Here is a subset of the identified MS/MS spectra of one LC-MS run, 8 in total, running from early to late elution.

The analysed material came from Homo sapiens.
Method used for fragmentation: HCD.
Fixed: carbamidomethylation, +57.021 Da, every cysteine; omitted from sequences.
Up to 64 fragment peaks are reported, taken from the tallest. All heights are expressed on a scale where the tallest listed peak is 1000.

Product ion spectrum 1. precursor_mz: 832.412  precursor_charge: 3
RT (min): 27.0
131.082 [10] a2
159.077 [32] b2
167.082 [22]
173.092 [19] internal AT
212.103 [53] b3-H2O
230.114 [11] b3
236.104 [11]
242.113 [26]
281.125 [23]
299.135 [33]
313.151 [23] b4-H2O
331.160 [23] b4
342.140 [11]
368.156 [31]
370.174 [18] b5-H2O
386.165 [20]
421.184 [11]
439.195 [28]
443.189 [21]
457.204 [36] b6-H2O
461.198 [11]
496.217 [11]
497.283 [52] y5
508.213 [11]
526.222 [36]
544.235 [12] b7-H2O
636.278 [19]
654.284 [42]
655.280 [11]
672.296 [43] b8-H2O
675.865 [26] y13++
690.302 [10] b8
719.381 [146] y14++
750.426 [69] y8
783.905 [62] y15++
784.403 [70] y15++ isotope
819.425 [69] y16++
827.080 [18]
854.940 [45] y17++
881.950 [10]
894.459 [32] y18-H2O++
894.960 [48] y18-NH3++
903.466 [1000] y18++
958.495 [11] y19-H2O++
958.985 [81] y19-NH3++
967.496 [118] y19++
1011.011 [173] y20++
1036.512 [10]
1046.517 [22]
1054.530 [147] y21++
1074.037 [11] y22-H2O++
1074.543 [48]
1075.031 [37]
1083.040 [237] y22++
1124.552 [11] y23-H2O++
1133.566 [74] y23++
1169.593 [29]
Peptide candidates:
1. ASATGSSQPAAESSTQQRPGVPAGPR 99%
Formula: C101H167N35O39
Share of listed intensity explained: 83%
Organism: Homo sapiens
Stretches of unproven order: A1-S2, S14-R18, P19-V21, P22-R26

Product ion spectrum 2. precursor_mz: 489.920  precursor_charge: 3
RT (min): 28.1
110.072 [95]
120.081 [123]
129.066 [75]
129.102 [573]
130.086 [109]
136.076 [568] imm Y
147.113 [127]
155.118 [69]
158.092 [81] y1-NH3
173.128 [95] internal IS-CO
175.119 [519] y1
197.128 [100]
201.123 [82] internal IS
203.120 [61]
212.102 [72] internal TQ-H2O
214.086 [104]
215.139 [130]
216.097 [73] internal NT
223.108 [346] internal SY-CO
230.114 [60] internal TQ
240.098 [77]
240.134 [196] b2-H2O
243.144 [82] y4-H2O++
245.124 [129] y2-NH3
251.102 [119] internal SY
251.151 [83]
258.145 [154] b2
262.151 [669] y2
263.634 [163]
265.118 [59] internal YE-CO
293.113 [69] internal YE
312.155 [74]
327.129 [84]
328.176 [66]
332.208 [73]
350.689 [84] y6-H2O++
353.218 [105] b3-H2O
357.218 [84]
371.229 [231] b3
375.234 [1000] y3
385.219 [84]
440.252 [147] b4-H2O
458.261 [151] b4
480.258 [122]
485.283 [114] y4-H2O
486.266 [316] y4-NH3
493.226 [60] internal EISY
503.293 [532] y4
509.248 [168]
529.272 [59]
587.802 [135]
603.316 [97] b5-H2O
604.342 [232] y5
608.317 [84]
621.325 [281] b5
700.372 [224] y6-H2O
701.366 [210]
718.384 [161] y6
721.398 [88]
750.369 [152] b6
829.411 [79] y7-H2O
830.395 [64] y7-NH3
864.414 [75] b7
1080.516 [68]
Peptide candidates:
1. KEISYENTQISR 99%
Formula: C62H102N18O23
Share of listed intensity explained: 69%
Organism: Homo sapiens
Stretches of unproven order: K1-E2

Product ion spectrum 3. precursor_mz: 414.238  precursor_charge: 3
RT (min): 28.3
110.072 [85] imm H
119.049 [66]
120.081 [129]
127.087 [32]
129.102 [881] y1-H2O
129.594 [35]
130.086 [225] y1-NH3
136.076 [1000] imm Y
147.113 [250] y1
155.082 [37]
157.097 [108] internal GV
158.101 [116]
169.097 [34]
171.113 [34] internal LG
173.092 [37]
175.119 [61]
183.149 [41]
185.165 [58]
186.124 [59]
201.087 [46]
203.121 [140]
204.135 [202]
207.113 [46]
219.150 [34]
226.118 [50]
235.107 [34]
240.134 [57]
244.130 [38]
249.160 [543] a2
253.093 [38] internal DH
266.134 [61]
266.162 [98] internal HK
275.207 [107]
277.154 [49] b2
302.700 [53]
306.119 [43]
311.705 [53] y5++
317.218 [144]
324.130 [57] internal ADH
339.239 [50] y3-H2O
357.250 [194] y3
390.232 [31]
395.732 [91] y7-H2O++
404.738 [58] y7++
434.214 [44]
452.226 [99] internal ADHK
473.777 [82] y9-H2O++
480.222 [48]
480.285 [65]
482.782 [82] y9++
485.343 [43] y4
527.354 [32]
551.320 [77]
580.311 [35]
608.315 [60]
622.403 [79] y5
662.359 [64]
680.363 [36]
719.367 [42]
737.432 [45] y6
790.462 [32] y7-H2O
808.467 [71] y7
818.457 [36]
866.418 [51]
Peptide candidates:
1. YLGVADHKPLK 99%
Formula: C58H93N15O15
Share of listed intensity explained: 65%
Organism: Homo sapiens
Stretches of unproven order: Y1-L2, G3-V4, P9-L10

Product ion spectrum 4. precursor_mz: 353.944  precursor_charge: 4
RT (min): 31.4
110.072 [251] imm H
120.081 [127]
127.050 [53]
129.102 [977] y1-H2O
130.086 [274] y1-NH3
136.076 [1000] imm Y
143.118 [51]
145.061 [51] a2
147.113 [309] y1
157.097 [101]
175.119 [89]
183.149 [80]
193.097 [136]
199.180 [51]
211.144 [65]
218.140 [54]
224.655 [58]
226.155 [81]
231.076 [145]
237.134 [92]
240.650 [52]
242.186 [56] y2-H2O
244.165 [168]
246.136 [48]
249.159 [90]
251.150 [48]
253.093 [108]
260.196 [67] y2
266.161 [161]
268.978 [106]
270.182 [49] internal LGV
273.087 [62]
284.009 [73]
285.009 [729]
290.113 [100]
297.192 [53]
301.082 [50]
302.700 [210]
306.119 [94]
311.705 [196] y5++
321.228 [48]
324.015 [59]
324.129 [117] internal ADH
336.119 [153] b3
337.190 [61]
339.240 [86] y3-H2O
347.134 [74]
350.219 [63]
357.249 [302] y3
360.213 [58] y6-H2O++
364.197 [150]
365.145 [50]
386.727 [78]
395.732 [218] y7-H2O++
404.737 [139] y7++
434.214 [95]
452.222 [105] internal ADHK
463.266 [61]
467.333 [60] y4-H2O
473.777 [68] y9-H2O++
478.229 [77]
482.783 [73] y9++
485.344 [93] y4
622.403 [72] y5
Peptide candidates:
1. DGYLGVADHKPLK 99%
Formula: C64H101N17O19
Share of listed intensity explained: 53%
Organism: Homo sapiens
Stretches of unproven order: D1-Y3, G5-V6, A7-D8

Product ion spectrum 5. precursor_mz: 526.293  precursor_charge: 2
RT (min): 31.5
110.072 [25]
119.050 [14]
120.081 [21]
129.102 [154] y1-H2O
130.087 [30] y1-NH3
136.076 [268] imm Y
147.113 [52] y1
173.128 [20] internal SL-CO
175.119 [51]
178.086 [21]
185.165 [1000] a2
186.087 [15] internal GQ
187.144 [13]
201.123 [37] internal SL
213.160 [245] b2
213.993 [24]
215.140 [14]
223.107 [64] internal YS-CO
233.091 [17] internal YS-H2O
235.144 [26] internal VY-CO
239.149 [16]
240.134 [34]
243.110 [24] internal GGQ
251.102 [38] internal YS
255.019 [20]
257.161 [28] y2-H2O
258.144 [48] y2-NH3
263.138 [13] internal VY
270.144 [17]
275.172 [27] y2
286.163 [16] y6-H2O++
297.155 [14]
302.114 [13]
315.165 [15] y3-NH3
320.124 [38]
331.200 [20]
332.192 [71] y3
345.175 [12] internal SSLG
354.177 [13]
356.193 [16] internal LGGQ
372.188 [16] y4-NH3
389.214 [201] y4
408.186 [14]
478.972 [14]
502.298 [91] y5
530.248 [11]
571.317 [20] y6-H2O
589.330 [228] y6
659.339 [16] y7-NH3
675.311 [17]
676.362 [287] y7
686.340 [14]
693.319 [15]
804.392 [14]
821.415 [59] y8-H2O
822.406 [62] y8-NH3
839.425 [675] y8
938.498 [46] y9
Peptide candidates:
1. LVYSSLGGQK 99%
Formula: C47H78N12O15
Share of listed intensity explained: 89%
Organism: Homo sapiens
Stretches of unproven order: none

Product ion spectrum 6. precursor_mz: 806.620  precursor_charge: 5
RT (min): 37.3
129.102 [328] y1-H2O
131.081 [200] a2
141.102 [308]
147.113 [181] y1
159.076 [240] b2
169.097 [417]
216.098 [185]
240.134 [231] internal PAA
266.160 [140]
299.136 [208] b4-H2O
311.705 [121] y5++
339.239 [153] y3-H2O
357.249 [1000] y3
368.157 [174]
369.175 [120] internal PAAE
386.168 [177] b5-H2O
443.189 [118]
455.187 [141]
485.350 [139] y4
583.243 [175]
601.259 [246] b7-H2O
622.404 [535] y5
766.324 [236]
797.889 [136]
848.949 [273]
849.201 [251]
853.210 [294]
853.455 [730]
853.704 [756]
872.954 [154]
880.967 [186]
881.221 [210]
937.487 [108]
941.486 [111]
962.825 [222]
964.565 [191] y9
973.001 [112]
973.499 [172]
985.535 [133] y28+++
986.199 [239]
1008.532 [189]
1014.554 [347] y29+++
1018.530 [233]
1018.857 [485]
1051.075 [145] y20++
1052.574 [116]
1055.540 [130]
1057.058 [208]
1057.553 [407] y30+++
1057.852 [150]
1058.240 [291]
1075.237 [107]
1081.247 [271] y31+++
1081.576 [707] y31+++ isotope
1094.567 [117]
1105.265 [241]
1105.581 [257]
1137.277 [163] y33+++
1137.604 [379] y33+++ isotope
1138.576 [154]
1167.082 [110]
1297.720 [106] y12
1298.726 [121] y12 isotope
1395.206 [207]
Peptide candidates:
1. SATGSSQPAAESSTQQRPGVPAGPRPLDGYLGVADHKPLK with an M+1 precursor 90%
Formula: C173H279N53O58
Share of listed intensity explained: 44%
Organism: Homo sapiens
Stretches of unproven order: S1-A2, T3-Q7, P8-A9, S13-V20, P21-D28, G29-L31, G32-D35, P38-L39

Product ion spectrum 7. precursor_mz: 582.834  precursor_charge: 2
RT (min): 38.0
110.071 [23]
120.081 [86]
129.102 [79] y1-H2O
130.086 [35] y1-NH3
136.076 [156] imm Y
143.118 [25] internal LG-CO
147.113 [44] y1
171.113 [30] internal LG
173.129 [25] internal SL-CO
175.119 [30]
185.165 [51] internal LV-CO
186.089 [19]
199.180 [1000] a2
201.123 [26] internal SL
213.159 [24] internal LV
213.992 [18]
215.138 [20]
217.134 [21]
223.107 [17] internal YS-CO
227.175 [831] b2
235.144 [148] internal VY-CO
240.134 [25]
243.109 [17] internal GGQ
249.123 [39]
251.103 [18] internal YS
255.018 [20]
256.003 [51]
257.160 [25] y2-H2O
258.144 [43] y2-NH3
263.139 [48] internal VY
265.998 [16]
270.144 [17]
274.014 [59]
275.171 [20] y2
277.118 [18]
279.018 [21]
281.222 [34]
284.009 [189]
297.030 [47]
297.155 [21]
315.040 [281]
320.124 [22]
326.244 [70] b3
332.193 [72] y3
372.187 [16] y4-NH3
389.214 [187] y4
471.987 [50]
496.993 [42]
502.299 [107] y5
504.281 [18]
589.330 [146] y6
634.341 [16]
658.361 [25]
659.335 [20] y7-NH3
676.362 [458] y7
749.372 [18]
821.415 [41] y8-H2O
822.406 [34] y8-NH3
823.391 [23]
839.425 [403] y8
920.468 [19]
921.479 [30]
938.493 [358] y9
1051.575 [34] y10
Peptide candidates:
1. LLVYSSLGGQK 99%
Formula: C53H89N13O16
Share of listed intensity explained: 78%
Organism: Homo sapiens
Stretches of unproven order: none

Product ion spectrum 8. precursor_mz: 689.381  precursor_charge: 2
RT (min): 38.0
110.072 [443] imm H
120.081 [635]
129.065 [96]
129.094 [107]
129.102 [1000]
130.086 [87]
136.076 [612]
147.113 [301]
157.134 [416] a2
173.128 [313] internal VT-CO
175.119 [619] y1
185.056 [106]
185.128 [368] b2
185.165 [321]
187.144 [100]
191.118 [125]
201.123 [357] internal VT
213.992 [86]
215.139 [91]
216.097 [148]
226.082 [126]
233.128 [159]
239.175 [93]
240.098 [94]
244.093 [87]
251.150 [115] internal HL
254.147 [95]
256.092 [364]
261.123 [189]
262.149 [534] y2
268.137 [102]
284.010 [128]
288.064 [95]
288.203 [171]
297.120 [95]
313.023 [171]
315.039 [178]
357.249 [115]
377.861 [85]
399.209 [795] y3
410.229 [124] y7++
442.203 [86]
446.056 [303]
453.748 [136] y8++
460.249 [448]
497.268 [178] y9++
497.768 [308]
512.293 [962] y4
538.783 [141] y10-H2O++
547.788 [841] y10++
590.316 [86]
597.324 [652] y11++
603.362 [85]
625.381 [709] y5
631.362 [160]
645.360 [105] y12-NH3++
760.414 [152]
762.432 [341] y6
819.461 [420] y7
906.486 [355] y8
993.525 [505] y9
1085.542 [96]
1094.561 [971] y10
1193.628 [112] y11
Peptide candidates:
1. ALVTSSGHLLHSR 99%
Formula: C59H100N20O18
Share of listed intensity explained: 57%
Organism: Homo sapiens
Stretches of unproven order: A1-L2